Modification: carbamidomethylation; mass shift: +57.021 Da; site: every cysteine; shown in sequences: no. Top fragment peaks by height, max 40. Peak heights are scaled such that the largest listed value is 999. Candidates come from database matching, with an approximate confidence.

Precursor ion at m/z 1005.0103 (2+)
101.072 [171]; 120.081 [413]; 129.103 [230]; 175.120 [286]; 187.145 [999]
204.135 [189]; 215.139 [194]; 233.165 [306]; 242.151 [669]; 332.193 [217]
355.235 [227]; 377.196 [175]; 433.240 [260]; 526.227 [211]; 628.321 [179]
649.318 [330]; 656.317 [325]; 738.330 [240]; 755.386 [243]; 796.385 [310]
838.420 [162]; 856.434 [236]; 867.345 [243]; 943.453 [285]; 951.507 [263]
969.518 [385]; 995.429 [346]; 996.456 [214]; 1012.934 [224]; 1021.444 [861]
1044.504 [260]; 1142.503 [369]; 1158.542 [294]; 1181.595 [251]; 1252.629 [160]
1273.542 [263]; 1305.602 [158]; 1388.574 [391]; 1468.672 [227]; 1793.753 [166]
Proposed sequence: LQIWDTAGQ[+0.9840]ESFRSITR 60%; alternatively LQIWDTAGQESFR[+0.9840]SITR 15%
The fragments leave the site open.
Measured neutral mass: 2008.006 Da
Annotated peaks for the first candidate: immonium Q at 101.07 | immonium F at 120.08 | y1+ at 175.12 | b2+ at 242.15 | b3+ at 355.24 | y10+ at 1181.60 | y11+ at 1252.63

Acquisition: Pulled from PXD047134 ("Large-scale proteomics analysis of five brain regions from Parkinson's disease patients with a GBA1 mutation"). The material is from Homo sapiens. Sample details: material: brain tissue; clinical group: idiopathic Parkinson's disease. The proteins underwent trypsin digestion. Setup: Q Exactive HF, HCD.